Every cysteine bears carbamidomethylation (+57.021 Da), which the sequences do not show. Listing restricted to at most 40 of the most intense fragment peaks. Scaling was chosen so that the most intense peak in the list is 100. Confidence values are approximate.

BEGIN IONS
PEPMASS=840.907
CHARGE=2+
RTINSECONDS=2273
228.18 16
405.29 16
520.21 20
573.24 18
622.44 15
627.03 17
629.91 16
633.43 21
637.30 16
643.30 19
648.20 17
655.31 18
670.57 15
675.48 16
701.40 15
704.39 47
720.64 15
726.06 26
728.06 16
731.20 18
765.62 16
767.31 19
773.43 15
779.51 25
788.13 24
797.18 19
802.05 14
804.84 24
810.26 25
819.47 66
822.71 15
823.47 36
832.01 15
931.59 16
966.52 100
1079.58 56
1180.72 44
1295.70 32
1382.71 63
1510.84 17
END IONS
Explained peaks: 405.29 is y3+ +ETR | 520.21 is y4+ +D | 633.43 is y5+ +L | 704.39 is y6+ +A | 819.47 is y7+ +D | 966.52 is y8+ +F | 1079.58 is y9+ +L | 1180.72 is y10+ +T | 1295.70 is y11+ +D | 1382.71 is y12+ +S | 1510.84 is y14+ +GA | 228.18 is b3+ +GLG | 832.01 is prec-H2O++
What it could be:
  GLGASDTLFDALDETR (high)
Elemental formula: C71H113N19O28
Calculated mass: 1679.8002 Da
Bond coverage: 12 of 15
Neutral mass: 1679.799 Da

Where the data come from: Recorded for this sample: run type: fraction series; organism: Candidatus Nanohaloarchaeum antarcticus with Halorubrum lacusprofundi (enrichment co-culture); material: cells (whole cell protein extract); extract: SDS-PAGE gel slice, in-gel trypsin digest; fraction: gel slice 175-315 kDa. The digestion used trypsin. The peptides were measured on Orbitrap Fusion Lumos. Fragment tolerance: 0.5 m/z.